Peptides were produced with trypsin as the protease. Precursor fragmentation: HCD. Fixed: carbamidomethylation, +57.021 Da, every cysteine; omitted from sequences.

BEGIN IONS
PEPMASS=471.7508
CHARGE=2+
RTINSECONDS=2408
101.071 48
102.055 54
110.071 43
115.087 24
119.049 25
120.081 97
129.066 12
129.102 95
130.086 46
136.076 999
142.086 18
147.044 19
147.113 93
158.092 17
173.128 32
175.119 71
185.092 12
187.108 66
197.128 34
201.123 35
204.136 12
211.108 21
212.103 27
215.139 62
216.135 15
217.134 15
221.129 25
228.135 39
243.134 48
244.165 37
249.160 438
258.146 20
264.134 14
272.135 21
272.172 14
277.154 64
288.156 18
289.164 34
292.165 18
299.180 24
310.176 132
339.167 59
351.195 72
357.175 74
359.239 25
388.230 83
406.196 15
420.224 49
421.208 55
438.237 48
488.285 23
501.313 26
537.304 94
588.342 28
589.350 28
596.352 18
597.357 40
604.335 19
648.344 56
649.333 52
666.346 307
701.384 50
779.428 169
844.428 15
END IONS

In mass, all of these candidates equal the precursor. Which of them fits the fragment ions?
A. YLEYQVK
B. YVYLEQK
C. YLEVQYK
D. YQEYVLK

YLEVQYK (C). Matching b and y ions: 6 for A, 2 for B, 8 for C and 2 for D.

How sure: 0.99
Ion assignments: 136.076 (immonium Y), 249.160 (a2), 666.346 (y5), 779.428 (y6), 310.176 (y2), 129.102 (y1-H2O), 537.304 (y4), 147.113 (y1), 357.175 (internal EVQ), 277.154 (b2), 215.139 (internal LE-CO), 339.167 (internal EVQ-H2O), 421.208 (y3-NH3), 102.055 (immonium E), 420.224 (y3-H2O), 243.134 (internal LE), 101.071 (immonium Q), 438.237 (y3), 130.086 (y1-NH3), 228.135 (internal VQ), 292.165 (y2-H2O), 406.196 (b3)